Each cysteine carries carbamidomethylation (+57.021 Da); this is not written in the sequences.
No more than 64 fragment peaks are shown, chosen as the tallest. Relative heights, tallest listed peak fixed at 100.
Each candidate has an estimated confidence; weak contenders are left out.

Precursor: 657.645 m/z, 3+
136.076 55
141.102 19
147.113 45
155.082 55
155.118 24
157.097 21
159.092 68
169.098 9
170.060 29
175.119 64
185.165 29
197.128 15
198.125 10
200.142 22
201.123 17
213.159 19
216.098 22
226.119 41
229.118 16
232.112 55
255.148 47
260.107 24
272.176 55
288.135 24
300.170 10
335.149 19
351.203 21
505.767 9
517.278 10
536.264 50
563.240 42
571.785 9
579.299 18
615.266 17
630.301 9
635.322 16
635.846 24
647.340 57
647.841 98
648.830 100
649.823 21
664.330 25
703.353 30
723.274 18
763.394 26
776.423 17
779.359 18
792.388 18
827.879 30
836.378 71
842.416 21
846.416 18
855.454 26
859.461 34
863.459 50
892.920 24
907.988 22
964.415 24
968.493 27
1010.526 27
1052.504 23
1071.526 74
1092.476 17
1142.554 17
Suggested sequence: WLNSQLHQQLCPMCR
Est. probability: 99%
PTMs: only the fixed ones
Calculated mass: 1969.9073 Da
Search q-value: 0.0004
Neutral mass: 1969.913 Da
Stretches of unproven order: S4-L6, Q9-L10, P12-M13
Annotation:
136.076 55 unassigned
141.102 19 unassigned
147.113 45 unassigned
155.082 55 unassigned
155.118 24 unassigned
157.097 21 unassigned
159.092 68 Imm-W
169.098 9 unassigned
170.060 29 unassigned
175.119 64 y1
185.165 29 unassigned
197.128 15 unassigned
198.125 10 unassigned
200.142 22 unassigned
201.123 17 unassigned
213.159 19 unassigned
216.098 22 unassigned
226.119 41 unassigned
229.118 16 unassigned
232.112 55 unassigned
255.148 47 unassigned
260.107 24 unassigned
272.176 55 a2
288.135 24 unassigned
300.170 10 b2
335.149 19 y2
351.203 21 unassigned
505.767 9 unassigned
517.278 10 unassigned
536.264 50 unassigned
563.240 42 y4
571.785 9 unassigned
579.299 18 unassigned
615.266 17 y9++
630.301 9 unassigned
635.322 16 unassigned
635.846 24 unassigned
647.340 57 unassigned
647.841 98 unassigned
648.830 100 unassigned
649.823 21 unassigned
664.330 25 unassigned
703.353 30 unassigned
723.274 18 y5
763.394 26 unassigned
776.423 17 unassigned
779.359 18 y12++
792.388 18 unassigned
827.879 30 unassigned
836.378 71 y13++
842.416 21 unassigned
846.416 18 unassigned
855.454 26 unassigned
859.461 34 unassigned
863.459 50 unassigned
892.920 24 y14++
907.988 22 unassigned
964.415 24 y7
968.493 27 unassigned
1010.526 27 unassigned
1052.504 23 unassigned
1071.526 74 unassigned
1092.476 17 y8
1142.554 17 unassigned

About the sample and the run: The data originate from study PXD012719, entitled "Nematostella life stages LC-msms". Derived from Nematostella vectensis. Peptides were produced with trypsin as the protease. These are HCD spectra acquired on Q Exactive.